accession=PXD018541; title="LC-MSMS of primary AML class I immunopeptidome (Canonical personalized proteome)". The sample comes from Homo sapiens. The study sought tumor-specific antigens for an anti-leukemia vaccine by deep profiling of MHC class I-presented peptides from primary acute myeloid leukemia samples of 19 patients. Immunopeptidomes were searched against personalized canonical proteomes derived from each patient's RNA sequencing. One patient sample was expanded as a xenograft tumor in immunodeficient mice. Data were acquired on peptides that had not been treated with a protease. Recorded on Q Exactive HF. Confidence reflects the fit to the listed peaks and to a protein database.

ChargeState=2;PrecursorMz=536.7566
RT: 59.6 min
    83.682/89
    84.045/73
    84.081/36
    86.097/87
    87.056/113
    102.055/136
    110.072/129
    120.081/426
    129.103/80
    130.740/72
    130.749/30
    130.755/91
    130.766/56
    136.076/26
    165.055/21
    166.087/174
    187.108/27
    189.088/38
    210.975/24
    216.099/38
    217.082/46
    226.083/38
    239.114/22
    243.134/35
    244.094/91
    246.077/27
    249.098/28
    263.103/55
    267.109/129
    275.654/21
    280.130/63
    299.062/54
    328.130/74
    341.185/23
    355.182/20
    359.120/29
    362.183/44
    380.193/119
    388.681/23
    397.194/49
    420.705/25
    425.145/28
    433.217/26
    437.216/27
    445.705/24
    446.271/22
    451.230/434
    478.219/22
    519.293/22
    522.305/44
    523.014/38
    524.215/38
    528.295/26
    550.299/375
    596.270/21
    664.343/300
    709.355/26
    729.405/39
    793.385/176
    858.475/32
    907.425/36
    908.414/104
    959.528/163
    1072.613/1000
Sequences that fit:
1. HEIAVNENF 0.99
Modified residues: none
Chemical formula: C47H69N13O16
Monoisotopic mass: 1071.4985 Da
Error: +0.1 ppm
Explained intensity: 57%
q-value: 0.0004
Organism: Homo sapiens
Order not shown by the fragments: H1-E2
Peak annotations: imm. E-18 (84.045); imm. L/I (86.097); imm. N (87.056); imm. E (102.055); imm. H (110.072); imm. F (120.081); y1 (166.087); internal NE-28 (216.099); internal NE-18 (226.083); a2 (239.114); internal EI (243.134); internal NE (244.094); b2-18 (249.098); y2-17 (263.103); b2 (267.109); b5^2 (275.654); y2 (280.130); b3-18 (362.183); b3 (380.193); b7-17^2 (388.681); b7^2 (397.194); b4-18 (433.217); b8-17^2 (445.705); b4 (451.230); a5 (522.305); b5 (550.299); b6 (664.343); b7 (793.385); b8 (907.425)